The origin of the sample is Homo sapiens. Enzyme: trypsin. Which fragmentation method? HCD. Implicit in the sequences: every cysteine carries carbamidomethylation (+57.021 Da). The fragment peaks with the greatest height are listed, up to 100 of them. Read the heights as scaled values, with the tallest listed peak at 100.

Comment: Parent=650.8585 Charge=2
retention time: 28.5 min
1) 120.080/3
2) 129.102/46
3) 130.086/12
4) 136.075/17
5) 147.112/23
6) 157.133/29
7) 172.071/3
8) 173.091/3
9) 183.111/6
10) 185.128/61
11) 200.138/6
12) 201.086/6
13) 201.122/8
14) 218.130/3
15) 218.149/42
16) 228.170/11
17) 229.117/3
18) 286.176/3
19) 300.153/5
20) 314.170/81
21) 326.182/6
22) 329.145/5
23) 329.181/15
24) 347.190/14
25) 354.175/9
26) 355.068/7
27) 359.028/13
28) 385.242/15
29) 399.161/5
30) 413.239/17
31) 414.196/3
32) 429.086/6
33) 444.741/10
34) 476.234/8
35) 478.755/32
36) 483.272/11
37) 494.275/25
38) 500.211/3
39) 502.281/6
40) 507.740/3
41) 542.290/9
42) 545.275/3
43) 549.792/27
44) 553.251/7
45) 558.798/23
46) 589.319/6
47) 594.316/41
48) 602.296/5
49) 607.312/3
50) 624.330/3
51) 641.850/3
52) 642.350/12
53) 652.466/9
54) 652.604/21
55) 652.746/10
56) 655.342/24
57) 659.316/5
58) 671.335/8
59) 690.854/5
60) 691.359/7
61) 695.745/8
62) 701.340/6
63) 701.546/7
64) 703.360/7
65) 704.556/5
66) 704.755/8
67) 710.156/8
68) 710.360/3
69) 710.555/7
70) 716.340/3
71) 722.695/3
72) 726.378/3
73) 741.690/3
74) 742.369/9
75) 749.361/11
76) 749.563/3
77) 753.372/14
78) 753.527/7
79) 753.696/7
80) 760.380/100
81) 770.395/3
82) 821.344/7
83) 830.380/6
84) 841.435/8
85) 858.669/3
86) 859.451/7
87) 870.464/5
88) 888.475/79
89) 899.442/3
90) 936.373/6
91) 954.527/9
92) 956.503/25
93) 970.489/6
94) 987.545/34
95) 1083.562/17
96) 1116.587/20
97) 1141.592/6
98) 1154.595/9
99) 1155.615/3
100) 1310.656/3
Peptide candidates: {"LAEVKGNLEEAK": "99%"}
Theoretical neutral mass: 1299.7034 Da | Mass error: -0.8 ppm | Share of listed intensity explained: 66% | Backbone bonds with an ion: 11 of 11 | Source protein: Tetratricopeptide repeat protein 7A (TTC7A, Q9ULT0)
Annotation: y7 at 760.380 | b3 at 314.170 | y8 at 888.475 | b2 at 185.128 | y1-18 at 129.102 | y2 at 218.149 | y11(2+) at 594.316 | y9 at 987.545 | a2 at 157.133 | y10-18(2+) at 549.792 | y9(2+) at 494.275 | y1 at 147.112 | y10(2+) at 558.798 | y10 at 1116.587 | b10 at 1083.562 | b4 at 413.239 | y3-18 at 329.181 | a4 at 385.242 | y3 at 347.190 | parent-17(2+) at 642.350 | y1-17 at 130.086 | internal VK at 228.170 | y8(2+) at 444.741 | b9 at 954.527 | y7-18 at 742.369 | b11 at 1154.595 | b10(2+) at 542.290 | y4 at 476.234 | y2-17 at 201.122 | y6 at 703.360 | internal AE at 201.086 | y5 at 589.319 | y2-18 at 200.138 | y8-18 at 870.464 | internal AEV at 300.153 | internal GNLE at 414.196 | a3 at 286.176 | parent-18(2+) at 641.850 | internal EV at 229.117 | internal AE-28 at 173.091 | internal GN at 172.071